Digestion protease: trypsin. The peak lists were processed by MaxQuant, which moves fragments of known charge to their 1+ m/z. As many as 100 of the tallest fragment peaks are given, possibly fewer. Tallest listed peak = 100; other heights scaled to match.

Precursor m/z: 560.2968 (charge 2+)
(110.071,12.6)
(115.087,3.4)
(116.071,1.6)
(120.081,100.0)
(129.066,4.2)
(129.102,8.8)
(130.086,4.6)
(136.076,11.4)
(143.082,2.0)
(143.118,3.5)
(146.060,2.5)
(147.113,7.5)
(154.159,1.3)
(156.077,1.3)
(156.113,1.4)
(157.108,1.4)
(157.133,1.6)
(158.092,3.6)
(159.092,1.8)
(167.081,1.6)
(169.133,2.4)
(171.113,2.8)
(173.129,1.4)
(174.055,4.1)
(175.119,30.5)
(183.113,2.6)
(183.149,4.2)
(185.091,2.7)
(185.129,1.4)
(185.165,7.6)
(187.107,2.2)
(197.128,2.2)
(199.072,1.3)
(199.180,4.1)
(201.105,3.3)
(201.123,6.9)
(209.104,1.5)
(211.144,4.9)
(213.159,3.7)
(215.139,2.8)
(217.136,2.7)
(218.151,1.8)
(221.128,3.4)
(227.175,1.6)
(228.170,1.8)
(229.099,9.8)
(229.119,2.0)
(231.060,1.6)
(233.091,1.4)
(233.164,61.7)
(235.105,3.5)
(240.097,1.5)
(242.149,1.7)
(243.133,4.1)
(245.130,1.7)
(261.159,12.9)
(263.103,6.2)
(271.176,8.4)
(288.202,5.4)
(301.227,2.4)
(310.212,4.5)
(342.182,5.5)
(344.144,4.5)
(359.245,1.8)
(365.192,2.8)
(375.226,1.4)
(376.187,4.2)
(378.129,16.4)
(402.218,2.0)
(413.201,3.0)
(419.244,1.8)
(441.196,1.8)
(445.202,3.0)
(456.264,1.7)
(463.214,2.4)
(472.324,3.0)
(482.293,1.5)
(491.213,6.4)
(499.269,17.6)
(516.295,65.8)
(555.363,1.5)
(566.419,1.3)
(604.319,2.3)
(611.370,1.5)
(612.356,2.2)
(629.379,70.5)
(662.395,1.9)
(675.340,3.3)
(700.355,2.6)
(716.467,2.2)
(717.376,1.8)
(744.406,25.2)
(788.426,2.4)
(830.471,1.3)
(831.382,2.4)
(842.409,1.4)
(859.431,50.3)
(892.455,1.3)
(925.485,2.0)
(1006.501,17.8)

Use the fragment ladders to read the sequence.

The precursor has m/z 560.2968 and charge 2+, which gives a neutral mass of 1118.579 Da.

Take water plus a proton (19.018) as the start and read the y series from the C-terminus:
y1 175.119: +156.101 = R
y2 288.202: +113.083 = L/I
y3 419.244: +131.042 = M
y4 516.295: +97.051 = P
y5 629.379: +113.084 = L/I
y6 744.406: +115.027 = D
y7 859.431: +115.025 = D
y8 1006.501: +147.070 = F
Delta (MH+ - last y): 113.09 = L/I

b series, N-terminal end first, starting from the mass of a proton (1.007):
b2 261.159: +260.152 = a gap that fits F + L/I (order open)
b3 376.187: +115.028 = D
b4 491.213: +115.026 = D

The peptide assignment is LFDDIPMIR, for which the calculated mass is 1118.579 Da. The steps do not tell L from I, so the letters chosen there are not shown by the ladders.

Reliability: confident, 99%
Marked peaks: 120.08 -> Imm-F | 629.38 -> y5 | 516.30 -> y4 | 233.16 -> a2 | 859.43 -> y7 | 175.12 -> y1 | 744.41 -> y6 | 1006.50 -> y8 | 499.27 -> y4-NH3 | 378.13 -> int(FDD) | 261.16 -> b2 | 229.10 -> int(PM) | 271.18 -> y2-NH3 | 201.12 -> int(DI-CO) | 491.21 -> b4 | 263.10 -> int(FD) | 342.18 -> int(IPM) | 288.20 -> y2 | 211.14 -> int(IP) | 344.14 -> int(DDI) | 183.15 -> int(IP-CO) | 376.19 -> b3 | 158.09 -> y1-NH3 | 201.11 -> int(PM-CO) | 217.14 -> int(MI-CO) | 612.36 -> y5-NH3 | 402.22 -> y3-NH3 | 229.12 -> int(DI) | 419.24 -> y3 | 441.20 -> int(DDIP) | 245.13 -> int(MI) | 231.06 -> int(DD) | 157.11 -> y1-H2O | 842.41 -> y7-NH3